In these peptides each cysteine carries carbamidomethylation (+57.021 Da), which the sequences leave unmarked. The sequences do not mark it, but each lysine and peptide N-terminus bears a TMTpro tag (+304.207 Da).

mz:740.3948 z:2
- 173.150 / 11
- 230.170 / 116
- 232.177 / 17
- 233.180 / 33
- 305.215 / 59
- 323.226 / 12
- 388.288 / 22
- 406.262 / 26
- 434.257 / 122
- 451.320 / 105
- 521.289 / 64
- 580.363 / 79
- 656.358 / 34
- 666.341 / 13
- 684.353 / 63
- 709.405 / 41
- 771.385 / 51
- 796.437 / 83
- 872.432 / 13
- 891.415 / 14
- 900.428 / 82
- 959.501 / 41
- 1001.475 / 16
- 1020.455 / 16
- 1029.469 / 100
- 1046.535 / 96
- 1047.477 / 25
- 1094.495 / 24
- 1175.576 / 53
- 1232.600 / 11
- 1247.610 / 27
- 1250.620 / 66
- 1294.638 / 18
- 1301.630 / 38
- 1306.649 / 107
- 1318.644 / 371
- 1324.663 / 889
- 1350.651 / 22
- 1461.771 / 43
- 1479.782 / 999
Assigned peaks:
305.22  tag ion
406.26  a1
434.26  b1
451.32  y1
521.29  b2
580.36  y2
656.36  a3
666.34  b3-H2O
684.35  b3
709.41  y3
771.39  b4
796.44  y4
872.43  a5
900.43  b5
959.50  y5
1001.48  a6
1029.47  b6
1046.54  y6
1479.78  p
Best match: ESYSEEK
Estimated confidence: confident, 99%
Modified residues: only the fixed ones; Chemical formula: C52[13C]14H104N10[15N]4O23; Explained intensity: 52%; Bond coverage: 6 of 6; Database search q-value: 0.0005; Residues whose order the peaks leave open: none

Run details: The biological source of the sample is Python bivittatus. Recorded for this sample: material: heart ventricle tissue; mixed: pooled feeding timepoints (TMT multiplex). Enzyme: trypsin. Acquisition instrument: Q Exactive HF-X. Peaks come from MaxQuant's processed lists, in which most multiply charged fragments are given as 1+.